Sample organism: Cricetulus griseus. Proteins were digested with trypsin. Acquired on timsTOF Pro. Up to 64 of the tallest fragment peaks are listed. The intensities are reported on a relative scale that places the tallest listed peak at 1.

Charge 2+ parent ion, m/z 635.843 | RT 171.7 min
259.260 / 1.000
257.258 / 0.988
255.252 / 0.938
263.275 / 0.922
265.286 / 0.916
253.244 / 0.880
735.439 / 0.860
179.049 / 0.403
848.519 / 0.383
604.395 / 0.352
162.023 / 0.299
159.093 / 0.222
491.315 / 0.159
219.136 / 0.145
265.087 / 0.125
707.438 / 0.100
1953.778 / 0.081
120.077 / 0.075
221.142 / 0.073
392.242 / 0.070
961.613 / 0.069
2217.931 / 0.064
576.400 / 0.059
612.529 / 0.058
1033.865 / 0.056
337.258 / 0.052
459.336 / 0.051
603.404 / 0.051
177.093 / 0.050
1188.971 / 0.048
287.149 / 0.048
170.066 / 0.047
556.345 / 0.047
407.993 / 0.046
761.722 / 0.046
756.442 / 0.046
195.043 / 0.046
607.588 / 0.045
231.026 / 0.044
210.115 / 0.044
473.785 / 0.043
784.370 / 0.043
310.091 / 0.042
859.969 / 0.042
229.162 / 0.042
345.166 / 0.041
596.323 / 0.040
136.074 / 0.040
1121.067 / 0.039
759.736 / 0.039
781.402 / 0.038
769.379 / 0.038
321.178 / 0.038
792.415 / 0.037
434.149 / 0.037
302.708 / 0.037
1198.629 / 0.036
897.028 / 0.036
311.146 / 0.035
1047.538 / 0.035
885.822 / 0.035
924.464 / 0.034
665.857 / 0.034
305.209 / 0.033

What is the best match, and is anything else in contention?
- (+304.21)-SVLMLIMC(+57.02) 0.90

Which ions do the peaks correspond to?
y1 (179.049), y2 (310.091), b1 (392.242), b2 (491.315), b3 (604.395), b4 (735.439), b5 (848.519), b6 (961.613), a3 (576.400)